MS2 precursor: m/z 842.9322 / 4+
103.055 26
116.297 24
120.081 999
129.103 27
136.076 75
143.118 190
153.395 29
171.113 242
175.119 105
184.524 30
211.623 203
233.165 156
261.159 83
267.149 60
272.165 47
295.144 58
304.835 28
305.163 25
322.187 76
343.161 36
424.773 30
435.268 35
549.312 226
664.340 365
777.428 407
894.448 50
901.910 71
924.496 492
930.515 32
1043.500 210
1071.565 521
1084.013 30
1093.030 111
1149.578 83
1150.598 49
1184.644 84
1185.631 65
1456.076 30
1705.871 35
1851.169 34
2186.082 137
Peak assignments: imm F = 120.081, y8 = 1071.565, y7 = 924.496, y6 = 777.428, y5 = 664.340, b2 = 171.113, y4 = 549.312, b19++ = 1043.500, a2 = 143.118, LF-CO internal = 233.165, b20++ = 1093.030, y1 = 175.119, y9 = 1184.644, LF internal = 261.159, b21++ = 1149.578, y2 = 322.187, FF-CO internal = 267.149, FF internal = 295.144, DVQ internal = 343.161, y3 = 435.268, b20-H2O++ = 1084.013, y2-NH3 = 305.163
Putative peptide: VALTGLTM[+15.9949]AEHFRDVQGQDVLFFIDNIFR - 90%
Molecular formula: C153H234N40O44S; Error: -0.8 ppm; Matched intensity: 82%; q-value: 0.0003; Species: Bacillus subtilis; Precursor neutral mass: 3367.700 Da; Order not shown by the fragments: V1-A2, L3-D19

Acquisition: This one is from Bacillus subtilis subsp. subtilis str. 168. Digested with trypsin. Instrument: Q Exactive.